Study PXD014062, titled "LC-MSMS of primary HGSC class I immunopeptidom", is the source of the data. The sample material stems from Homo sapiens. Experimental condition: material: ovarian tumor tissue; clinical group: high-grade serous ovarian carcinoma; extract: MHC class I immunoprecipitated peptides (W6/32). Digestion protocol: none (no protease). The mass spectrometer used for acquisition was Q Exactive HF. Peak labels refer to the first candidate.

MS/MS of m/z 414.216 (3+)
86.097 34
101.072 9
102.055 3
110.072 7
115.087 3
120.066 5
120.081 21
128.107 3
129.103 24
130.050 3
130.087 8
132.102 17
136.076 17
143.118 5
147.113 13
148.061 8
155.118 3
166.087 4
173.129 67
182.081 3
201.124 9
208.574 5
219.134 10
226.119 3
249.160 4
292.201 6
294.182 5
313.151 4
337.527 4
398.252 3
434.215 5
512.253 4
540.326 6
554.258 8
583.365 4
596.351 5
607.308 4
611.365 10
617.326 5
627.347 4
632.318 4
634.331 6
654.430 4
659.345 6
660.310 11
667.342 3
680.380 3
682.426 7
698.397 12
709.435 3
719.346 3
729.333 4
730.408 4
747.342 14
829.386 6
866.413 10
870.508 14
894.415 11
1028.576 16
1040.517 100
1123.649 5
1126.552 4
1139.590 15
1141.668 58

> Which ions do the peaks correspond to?
1040.52 → y(8)+
173.13 → a(2)+
129.10 → y(1)-H2O+
120.08 → imm F
136.08 → imm Y
1139.59 → y(9)+
147.11 → y(1)+
201.12 → b(2)+
130.09 → y(1)-NH3+
634.33 → b(5)+
294.18 → y(2)+
434.22 → YRN internal
512.25 → y(8)-NH3++
607.31 → y(5)+
102.06 → imm E

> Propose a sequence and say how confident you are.
TVYRNPESFK (99%)